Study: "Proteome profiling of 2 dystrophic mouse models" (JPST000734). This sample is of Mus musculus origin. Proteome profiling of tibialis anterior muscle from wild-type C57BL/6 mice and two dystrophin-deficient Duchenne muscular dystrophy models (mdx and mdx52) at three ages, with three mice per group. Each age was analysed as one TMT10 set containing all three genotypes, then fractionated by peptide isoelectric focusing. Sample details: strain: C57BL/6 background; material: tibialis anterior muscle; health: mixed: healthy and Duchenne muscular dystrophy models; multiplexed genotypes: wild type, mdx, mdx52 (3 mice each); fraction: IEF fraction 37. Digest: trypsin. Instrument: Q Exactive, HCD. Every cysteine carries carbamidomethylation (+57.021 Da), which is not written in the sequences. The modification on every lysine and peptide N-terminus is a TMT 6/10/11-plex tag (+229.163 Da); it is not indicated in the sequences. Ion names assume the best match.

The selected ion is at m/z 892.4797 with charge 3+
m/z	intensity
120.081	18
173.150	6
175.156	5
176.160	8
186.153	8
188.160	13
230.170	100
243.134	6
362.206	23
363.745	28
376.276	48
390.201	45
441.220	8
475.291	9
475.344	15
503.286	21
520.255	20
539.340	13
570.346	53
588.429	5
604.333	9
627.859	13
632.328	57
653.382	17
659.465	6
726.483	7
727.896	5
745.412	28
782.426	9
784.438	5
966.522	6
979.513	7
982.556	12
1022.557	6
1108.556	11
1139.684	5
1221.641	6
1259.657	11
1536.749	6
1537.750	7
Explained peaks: [(376.276, "y(1)"), (539.340, "y(2)"), (653.382, "y(3)"), (782.426, "y(4)"), (1139.684, "y(5)"), (570.346, "y(5) 2+"), (627.859, "y(6) 2+"), (727.896, "y(8) 2+"), (784.438, "y(9) 2+"), (1022.557, "y(13) 2+"), (390.201, "b(1)"), (503.286, "b(2)"), (632.328, "b(3)"), (745.412, "b(4)"), (979.513, "b(6)"), (1108.556, "b(7)"), (1221.641, "b(8)"), (1536.749, "b(11)"), (362.206, "a(1)"), (475.291, "a(2)"), (604.333, "a(3)"), (243.134, "LE internal"), (120.081, "Imm-F"), (230.170, "tag ion"), (1537.750, "b(11) isotope")]
Call: CLELFSELAEDKENYK
Confidence: firm, 99%
Precursor mass error: +1.5 ppm | Explained intensity: 77% | Backbone bonds with an ion: 13 of 15 | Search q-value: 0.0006 | Organism: Mus musculus | Observed mass: 2674.417 Da